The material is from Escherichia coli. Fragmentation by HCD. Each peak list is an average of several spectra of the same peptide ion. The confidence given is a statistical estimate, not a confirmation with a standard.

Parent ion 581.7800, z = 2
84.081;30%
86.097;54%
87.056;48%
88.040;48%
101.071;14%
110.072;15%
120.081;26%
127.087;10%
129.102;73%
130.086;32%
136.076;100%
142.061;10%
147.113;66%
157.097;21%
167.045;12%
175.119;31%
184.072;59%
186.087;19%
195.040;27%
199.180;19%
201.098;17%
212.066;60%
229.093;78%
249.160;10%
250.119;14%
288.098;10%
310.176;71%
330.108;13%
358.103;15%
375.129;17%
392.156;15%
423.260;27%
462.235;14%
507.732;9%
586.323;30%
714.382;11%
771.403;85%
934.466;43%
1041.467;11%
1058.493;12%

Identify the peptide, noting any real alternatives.
NNYGQYLYK (confidence 99%)

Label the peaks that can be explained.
{"136.076": "immonium Y", "771.403": "y6", "229.093": "b2", "129.102": "y1-H2O", "310.176": "y2", "147.113": "y1", "212.066": "b2-NH3", "86.097": "immonium L/I", "87.056": "a1", "934.466": "y7", "130.086": "y1-NH3", "84.081": "immonium K-NH3", "586.323": "y4", "423.260": "y3", "186.087": "internal-GQ", "201.098": "a2", "375.129": "b3-NH3", "392.156": "b3", "462.235": "internal-GQYL", "101.071": "immonium Q", "714.382": "y5"}

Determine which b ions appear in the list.
b2 and b3.

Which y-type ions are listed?
y1, y2, y3, y4, y5, y6 and y7.

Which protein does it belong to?
Glucose-1-phosphate thymidylyltransferase 1 (rfbA, P37744), residues 279 to 287.